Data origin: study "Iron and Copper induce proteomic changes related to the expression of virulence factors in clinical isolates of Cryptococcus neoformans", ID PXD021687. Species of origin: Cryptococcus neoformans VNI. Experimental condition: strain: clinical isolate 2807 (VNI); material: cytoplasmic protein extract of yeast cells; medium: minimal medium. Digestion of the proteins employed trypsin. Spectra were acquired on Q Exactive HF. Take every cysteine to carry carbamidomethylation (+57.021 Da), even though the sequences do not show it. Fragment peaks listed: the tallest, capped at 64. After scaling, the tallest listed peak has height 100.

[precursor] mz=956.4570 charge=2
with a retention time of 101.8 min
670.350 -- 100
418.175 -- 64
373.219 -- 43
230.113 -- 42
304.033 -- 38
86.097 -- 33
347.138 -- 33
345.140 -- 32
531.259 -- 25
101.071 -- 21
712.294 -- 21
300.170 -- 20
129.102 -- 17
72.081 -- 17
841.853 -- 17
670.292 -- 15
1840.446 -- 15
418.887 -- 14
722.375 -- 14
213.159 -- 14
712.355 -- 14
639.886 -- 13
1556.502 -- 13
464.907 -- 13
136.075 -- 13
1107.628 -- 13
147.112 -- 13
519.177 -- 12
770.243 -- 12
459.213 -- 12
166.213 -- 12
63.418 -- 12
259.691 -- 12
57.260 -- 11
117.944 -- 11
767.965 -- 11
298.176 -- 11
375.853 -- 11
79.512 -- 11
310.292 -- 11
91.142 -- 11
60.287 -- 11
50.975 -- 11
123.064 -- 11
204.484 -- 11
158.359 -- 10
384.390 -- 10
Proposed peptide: SMQALGFYCALPAEPTR (90%)
Formula: C84H130N22O25S2
Precursor error: -1.3 ppm
Intensity explained: 36%
Bonds covered: 5 of 16
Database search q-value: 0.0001
From protein: Uncharacterized protein (CNAG_03937, J9VGD6)
Species: Cryptococcus neoformans
Order taken from the database: S1-Q3, G6-L11, P12-E14, P15-R17
Assignments: {"L/I immonium": 86.10, "Q immonium": 101.07, "Y immonium": 136.08, "b3": 347.14, "y3": 373.22, "b4": 418.18, "b5": 531.26, "y6": 670.35}